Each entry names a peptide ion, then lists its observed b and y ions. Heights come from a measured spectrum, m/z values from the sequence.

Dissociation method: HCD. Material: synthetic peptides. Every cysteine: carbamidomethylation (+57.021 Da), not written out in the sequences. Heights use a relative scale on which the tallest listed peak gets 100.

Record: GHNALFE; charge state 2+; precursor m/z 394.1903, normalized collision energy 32
148.060  100 [y1+]
195.088  44 [b2+]
295.129  25 [y2+]
309.131  47 [b3+]
380.168  98 [b4+]
493.252  41 [b5+]
640.320  5 [b6+]

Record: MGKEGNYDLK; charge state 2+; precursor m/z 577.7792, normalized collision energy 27
147.113  33 [y1+]
260.197  100 [y2+]
317.164  8 [b3+]
446.207  25 [b4+]
483.748  42 [y8++]
512.259  58 [y9++]
709.352  42 [y6+]
838.394  58 [y7+]
895.361  75 [b8+]
1008.445  17 [b9+]
1023.511  33 [y9+]

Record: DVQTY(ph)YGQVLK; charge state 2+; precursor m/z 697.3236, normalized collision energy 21
147.113  14 [y1+]
215.103  22 [b2+]
260.197  15 [y2+]
343.161  32 [b3+]
444.209  19 [b4+]
544.345  11 [y5+]
590.276  100 [y9++]
850.302  6 [b6+]
950.438  38 [y7+]
1051.486  76 [y8+]
1134.450  13 [b9+]

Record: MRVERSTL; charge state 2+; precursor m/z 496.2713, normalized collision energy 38
132.102  30 [y1+]
233.150  18 [y2+]
258.634  2 [b4++]
288.149  27 [b2+]
336.684  53 [b5++]
380.200  11 [b6++]
387.217  9 [b3+]
430.724  19 [b7++]
476.283  20 [y4+]
516.260  38 [b4+]
605.325  34 [y5+]
672.361  2 [b5+]
704.394  100 [y6+]
860.495  1 [y7+]

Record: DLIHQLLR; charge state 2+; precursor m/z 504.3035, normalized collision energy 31
175.119  15 [y1+]
229.118  33 [b2+]
288.203  7 [y2+]
333.706  100 [y5++]
342.202  7 [b3+]
390.248  42 [y6++]
401.287  17 [y3+]
446.790  14 [y7++]
479.261  8 [b4+]
529.346  59 [y4+]
607.320  4 [b5+]
666.405  91 [y5+]
720.404  2 [b6+]
779.489  28 [y6+]
833.488  2 [b7+]

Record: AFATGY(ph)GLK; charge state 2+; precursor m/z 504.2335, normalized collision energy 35
147.113  15 [y1+]
219.113  91 [b2+]
260.197  6 [y2+]
290.150  9 [b3+]
317.218  32 [y3+]
359.662  4 [y6++]
560.248  20 [y4+]
617.269  66 [y5+]
718.317  82 [y6+]
789.354  100 [y7+]
936.423  4 [y8+]

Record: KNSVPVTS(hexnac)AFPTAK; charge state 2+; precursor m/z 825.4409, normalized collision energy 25
147.113  3 [y1+]
218.150  5 [y2+]
243.145  13 [b2+]
330.177  4 [b3+]
416.250  28 [y4+]
429.246  53 [b4+]
563.319  2 [y5+]
625.367  2 [b6+]
726.414  2 [b7+]
761.393  5 [y13++]
924.467  2 [y7+]
1025.515  5 [y8+]
1221.636  100 [y10+]
1234.631  7 [b10+]
1320.705  2 [y11+]
1407.737  10 [y12+]
1521.780  11 [y13+]

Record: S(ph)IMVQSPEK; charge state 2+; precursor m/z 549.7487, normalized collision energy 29
147.113  19 [y1+]
276.155  5 [y2+]
281.090  15 [b2+]
373.208  18 [y3+]
409.707  16 [y7++]
412.130  9 [b3+]
460.240  30 [y4+]
588.299  46 [y5+]
687.367  91 [y6+]
818.408  100 [y7+]
931.492  3 [y8+]